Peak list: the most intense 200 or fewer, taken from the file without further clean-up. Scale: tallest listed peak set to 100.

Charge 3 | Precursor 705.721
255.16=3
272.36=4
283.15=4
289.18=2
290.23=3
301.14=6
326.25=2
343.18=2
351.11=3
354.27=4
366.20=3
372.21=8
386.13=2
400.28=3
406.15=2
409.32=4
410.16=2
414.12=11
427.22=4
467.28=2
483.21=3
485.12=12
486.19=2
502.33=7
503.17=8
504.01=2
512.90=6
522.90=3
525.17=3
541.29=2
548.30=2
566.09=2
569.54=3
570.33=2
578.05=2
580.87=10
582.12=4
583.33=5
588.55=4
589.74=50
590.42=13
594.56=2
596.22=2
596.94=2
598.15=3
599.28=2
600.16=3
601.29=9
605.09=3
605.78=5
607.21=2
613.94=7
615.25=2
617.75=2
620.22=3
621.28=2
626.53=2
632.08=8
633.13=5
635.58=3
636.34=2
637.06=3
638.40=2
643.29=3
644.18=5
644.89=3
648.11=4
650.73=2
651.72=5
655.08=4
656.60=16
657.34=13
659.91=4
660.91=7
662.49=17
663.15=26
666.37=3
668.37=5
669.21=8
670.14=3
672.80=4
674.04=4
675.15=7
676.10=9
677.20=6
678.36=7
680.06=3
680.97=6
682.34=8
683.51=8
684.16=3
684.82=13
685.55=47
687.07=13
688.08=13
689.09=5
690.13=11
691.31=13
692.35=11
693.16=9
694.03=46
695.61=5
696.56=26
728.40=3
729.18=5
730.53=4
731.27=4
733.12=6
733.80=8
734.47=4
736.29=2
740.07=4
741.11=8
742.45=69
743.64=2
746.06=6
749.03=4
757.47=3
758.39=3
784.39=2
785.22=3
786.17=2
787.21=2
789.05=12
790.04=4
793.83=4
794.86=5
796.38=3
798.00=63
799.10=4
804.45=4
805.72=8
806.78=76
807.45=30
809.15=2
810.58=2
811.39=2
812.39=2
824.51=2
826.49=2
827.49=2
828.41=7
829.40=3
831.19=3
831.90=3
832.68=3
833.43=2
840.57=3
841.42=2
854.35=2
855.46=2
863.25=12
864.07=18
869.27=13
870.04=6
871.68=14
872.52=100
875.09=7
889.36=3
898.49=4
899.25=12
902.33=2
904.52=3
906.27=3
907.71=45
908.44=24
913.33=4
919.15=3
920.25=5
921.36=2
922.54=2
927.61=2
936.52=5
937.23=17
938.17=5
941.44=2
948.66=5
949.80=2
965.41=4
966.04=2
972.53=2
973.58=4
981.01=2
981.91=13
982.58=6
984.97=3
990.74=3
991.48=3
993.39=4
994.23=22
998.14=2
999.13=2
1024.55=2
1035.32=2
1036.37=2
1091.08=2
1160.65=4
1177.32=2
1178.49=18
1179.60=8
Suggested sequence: GAGDAMENGK(+6)PGPVQVVLVHK(+6)
Confidence: very strong, 99%
Modifications: a heavy SILAC label on K10 and a heavy SILAC label on K21 | Bond coverage: 13 of 20 | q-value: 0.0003 | Source protein: Atlastin-3 (Atl3, Q91YH5) | Neutral mass: 2114.141 Da
Ion assignments: 290.23: y2 | 372.21: b5 or y3-17 | 502.33: y4 | 503.17: b6 | 504.01: b6 isotope | 589.74: y11(2+) | 601.29: y5 | 632.08: b7 | 657.34: y12(2+) or y19-18(3+) | 663.15: y19(3+) | 683.51: y6-17 | 685.55: y13(2+) | 687.07: y20(3+) | 742.45: y14(2+) | 806.78: y15(2+) | 864.07: b18(2+) | 872.52: y16(2+) | 899.25: y17-18(2+) | 907.71: y17(2+) | 937.23: b10 | 938.17: b10 isotope | 981.91: b20(2+) | 994.23: y19(2+)

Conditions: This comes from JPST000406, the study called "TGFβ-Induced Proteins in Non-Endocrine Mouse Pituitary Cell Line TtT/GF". Organism(s): Mus musculus. Conditions of this sample: strain: TtT/GF; material: cultured cells; silac mix: vehicle (light) and SB431542 TGFβ receptor I inhibitor (heavy); fraction: fraction 17. Proteins were digested with trypsin. Source instrument: LTQ Orbitrap. Expect fragment mass errors of up to 0.5 m/z.